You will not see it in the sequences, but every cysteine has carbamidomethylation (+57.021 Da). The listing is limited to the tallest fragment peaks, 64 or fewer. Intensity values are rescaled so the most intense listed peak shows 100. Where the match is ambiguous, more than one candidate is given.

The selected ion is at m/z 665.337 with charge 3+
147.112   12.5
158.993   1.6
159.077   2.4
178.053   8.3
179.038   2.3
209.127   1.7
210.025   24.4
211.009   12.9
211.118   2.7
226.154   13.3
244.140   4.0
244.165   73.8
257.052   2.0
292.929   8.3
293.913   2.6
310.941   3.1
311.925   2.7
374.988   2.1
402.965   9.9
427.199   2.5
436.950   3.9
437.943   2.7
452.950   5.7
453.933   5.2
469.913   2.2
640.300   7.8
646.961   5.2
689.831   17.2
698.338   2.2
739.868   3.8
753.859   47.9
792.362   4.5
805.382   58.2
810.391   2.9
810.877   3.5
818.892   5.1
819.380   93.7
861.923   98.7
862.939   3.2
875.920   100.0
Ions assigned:
m/z 147.112: y1
m/z 244.165: y2
m/z 810.391: y15 2+
m/z 792.362: b8
m/z 640.300: b12 2+
m/z 689.831: b13 2+
m/z 753.859: b14 2+
m/z 819.380: b15 2+
m/z 875.920: b16 2+
m/z 226.154: y2-H2O
m/z 211.118: b2-NH3
Peptide matches:
1) ARFSSGGEAMREVQMIPK, probability 0.45
2) ARFSSGGEAMREVQMLPK, probability 0.45
The I/L forms fit the peaks equally well.
Observed mass: 1992.989 Da

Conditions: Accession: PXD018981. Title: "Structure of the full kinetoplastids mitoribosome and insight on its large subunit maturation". The study covers Leishmania tarentolae and Trypanosoma cruzi cruzi. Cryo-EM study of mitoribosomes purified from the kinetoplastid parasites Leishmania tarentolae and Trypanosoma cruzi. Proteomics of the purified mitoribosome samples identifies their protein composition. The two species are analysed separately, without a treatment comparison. Digested with trypsin. The data come from Q Exactive.